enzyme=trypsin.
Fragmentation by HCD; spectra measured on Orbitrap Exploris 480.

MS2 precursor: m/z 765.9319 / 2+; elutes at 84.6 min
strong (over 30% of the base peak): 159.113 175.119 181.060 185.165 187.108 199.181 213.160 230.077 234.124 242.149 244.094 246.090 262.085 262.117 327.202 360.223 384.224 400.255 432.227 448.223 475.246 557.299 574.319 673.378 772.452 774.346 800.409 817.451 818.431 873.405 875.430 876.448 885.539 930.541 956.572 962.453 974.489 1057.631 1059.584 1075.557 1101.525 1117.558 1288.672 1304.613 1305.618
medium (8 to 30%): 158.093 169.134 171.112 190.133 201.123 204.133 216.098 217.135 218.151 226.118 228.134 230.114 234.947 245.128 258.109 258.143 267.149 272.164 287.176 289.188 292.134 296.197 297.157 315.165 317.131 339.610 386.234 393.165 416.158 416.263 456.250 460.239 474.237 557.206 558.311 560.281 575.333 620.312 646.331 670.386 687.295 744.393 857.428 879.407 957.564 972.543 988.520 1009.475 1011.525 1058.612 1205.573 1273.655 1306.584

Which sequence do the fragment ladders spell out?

The precursor sits at m/z 765.9319 with charge 2+, so the neutral mass is 1529.849 Da.

The y-ion series, read from the C-terminus, with a start of 19.018 (water plus a proton):
y2 218.151: +199.133 = a mass that would fit A + K
y3 289.188: +71.037 = A
y4 360.223: +71.035 = A
y5 475.246: +115.023 = D
y6 574.319: +99.073 = V
y7 673.378: +99.059 = V
y8 772.452: +99.074 = V
y9 885.539: +113.087 = L/I
y10 956.572: +71.033 = A
y11 1057.631: +101.059 = T
Delta (MH+ - last y): 473.23 = residues not identified by this step

The b series is read from the N-terminus and starts from a proton (1.007):
b2 213.160: +212.153 = a mass that would fit L/I + V
b3 327.202: +114.042 = N
b4 474.237: +147.035 = M(+15.99)
b6 646.331: +172.094 = a mass that would fit A + T

These singly charged ions give only part of the sequence: (212.153 Da)NM[Oxidation]TALVVVDAA(199.133 Da). L stands for leucine or isoleucine, which have the same mass.

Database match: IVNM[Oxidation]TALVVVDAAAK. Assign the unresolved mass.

IV accounts for the 212.153 gap (calc. 212.152).
AK accounts for the 199.133 gap (calc. 199.132).
Calculated mass 1529.849 Da; observed 1529.849 Da.

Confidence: confident
Labelled peaks: 185.165 [a2]; 201.123 [y2-NH3]; 213.160 [b2]; 218.151 [y2]; 258.109 [DAA internal]; 272.164 [y3-NH3]; 289.188 [y3]; 327.202 [b3]; 360.223 [y4]; 474.237 [b4]; 475.246 [y5]; 557.299 [y6-NH3]; 574.319 [y6]; 646.331 [b6]; 673.378 [y7]; 772.452 [y8]; 885.539 [y9]; 956.572 [y10]; 1057.631 [y11]